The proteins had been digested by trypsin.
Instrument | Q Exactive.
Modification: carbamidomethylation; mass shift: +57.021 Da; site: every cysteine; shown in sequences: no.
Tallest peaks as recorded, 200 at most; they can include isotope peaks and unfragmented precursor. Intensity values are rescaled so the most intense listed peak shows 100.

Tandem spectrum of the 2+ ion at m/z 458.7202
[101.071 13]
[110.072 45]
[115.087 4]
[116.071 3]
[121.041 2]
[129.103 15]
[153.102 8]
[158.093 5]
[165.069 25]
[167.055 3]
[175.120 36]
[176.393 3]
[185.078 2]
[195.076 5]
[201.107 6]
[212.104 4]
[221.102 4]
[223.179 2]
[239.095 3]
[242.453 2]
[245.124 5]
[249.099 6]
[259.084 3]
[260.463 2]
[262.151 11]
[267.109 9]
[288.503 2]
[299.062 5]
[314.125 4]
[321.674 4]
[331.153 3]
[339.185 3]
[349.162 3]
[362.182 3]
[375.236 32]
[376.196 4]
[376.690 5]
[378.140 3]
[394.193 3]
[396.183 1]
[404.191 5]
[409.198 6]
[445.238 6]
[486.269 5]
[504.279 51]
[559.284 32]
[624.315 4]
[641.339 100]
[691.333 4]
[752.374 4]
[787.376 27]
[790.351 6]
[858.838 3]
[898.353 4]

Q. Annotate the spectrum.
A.
- y1 +R, 175.120
- y2 +S, 262.151
- y3 +L, 375.236
- y4 +E, 504.279
- y5 +H, 641.339
- y1-NH3, 158.093
- y2-NH3, 245.124
- y4-H2O, 486.269
- y5-NH3, 624.315
- y6-NH3, 752.374
- y6-H2O++, 376.196
- y6-NH3++, 376.690
- b2-CH4SO, 212.104
- b3-CH4SO, 349.162
- HE-H2O internal, 249.099
- HE internal, 267.109
- immonium Q, 101.071
- immonium H, 110.072

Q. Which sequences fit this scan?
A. M[Oxidation]QHELSR, almost certain